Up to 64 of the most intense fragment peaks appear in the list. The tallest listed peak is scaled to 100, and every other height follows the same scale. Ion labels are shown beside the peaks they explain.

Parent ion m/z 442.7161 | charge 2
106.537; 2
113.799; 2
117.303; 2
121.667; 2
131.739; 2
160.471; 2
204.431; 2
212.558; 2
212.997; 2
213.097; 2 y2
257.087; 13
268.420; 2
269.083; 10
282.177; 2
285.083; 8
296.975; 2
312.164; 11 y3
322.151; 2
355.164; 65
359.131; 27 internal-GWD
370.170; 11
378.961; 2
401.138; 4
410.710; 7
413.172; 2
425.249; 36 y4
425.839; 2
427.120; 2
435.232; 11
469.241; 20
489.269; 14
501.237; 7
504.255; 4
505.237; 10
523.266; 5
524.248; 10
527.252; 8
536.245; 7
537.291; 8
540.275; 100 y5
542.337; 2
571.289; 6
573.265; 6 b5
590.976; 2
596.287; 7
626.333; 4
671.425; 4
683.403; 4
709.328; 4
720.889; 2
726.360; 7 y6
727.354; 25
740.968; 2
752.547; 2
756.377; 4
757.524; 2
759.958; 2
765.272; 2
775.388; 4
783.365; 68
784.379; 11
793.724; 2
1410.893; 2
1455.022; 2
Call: TGWDLVGH
Estimated confidence: 0.99
Molecular formula: C40H57N11O12 | Theoretical neutral mass: 883.4188 Da | Cleavage: one end was not made by the enzyme

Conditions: The origin of the sample is Mycobacterium phage Bxb1. Recorded for this sample: material: purified phage particles; extract: SDS lysate, S-trap tryptic digest. The digestion used trypsin. The instrument was timsTOF Pro 2.